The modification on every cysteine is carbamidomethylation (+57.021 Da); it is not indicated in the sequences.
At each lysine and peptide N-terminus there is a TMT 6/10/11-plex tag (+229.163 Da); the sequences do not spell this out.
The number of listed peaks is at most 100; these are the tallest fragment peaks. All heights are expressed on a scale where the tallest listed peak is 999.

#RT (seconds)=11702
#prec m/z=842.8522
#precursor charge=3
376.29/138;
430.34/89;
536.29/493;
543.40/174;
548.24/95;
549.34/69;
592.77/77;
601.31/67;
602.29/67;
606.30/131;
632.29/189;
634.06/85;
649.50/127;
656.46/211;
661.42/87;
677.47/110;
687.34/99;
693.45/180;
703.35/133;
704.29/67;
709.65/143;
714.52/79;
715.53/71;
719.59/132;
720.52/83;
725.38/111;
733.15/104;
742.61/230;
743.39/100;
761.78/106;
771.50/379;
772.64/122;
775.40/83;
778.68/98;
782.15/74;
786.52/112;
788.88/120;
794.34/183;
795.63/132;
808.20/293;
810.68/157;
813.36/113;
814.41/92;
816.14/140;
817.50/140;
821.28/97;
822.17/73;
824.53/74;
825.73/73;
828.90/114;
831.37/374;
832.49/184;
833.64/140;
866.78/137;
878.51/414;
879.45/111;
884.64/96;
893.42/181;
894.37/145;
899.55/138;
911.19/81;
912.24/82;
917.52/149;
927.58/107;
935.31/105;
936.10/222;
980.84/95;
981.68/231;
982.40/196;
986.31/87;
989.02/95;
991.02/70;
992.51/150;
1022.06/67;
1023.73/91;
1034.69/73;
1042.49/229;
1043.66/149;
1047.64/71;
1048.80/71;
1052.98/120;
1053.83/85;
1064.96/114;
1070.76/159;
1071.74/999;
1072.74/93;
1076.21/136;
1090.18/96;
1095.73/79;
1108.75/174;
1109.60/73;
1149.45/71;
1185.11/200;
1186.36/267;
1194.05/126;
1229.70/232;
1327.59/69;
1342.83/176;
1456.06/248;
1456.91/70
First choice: VTILN[Deamidated]GASQDLIPQLKK, 99%
Modified residues: deamidation on N5
Matched intensity: 30%
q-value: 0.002
Source protein: Catechol O-methyltransferase (Comt, P22734)
Location: 155-171
Species: Rattus norvegicus
Observed mass: 2525.535 Da
Residues the ladder does not order: V1-T2, G6-A7, S8-D10, P13-K16
Fragment annotation: 376.29 is y1; 430.34 is b2; 536.29 is y5^2; 543.40 is b3; 649.50 is y7^2; 656.46 is b4; 719.59 is b12-H2O^2; 771.50 is b5; 772.64 is b5+i; 878.51 is y12^2; 899.55 is b7; 936.10 is y13^2; 1071.74 is y5; 1072.74 is y5+i; 1076.21 is b16^2; 1229.70 is b10; 1342.83 is b11

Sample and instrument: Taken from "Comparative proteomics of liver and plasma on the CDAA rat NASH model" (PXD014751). Sampled organism(s): Rattus norvegicus. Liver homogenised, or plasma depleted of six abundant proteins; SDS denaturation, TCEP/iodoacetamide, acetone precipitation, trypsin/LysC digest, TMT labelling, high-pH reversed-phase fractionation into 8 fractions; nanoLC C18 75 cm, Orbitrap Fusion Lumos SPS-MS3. Experimental condition: strain: Han Wistar (RjHan:WI); time: 12 weeks on diet; diet: CDAA and CSAA animals mixed in one TMT plex. The protease here was trypsin. Recorded with CID fragmentation (instrument: Orbitrap Fusion Lumos). Fragments were measured at unit resolution, so match them within 0.5 m/z.